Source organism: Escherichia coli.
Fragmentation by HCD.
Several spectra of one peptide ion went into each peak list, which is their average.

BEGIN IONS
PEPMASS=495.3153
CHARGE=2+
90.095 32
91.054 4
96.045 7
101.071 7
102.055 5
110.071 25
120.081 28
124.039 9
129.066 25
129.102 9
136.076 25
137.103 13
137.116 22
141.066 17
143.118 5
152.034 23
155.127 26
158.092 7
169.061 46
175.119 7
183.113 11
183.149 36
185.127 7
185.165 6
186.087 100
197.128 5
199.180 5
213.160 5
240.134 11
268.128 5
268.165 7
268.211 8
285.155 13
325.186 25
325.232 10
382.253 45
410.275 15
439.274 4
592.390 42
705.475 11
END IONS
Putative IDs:
#1 GQVLPIGGLK[Label:13C(6)15N(2)] | 99%
PTMs: a heavy SILAC label on K10 | Elemental formula: C39[13C]6H80N10[15N]2O12 | Calculated monoisotopic mass: 988.6161 Da | Source protein: Lon protease (lon, P0A9M0) | Species: Escherichia coli
Peak assignments: b2 186.087; b2-NH3 169.061; y4 382.253; y6 592.390; y1 155.127; internal PIGG 325.186; y1-H2O 137.116; b3 285.155; y7 705.475; y3 325.232; y2 268.211; internal PIG 268.165; a2 158.092; imm(Q) 101.071; internal VL-CO 185.165; internal VL 213.160; b3-NH3 268.128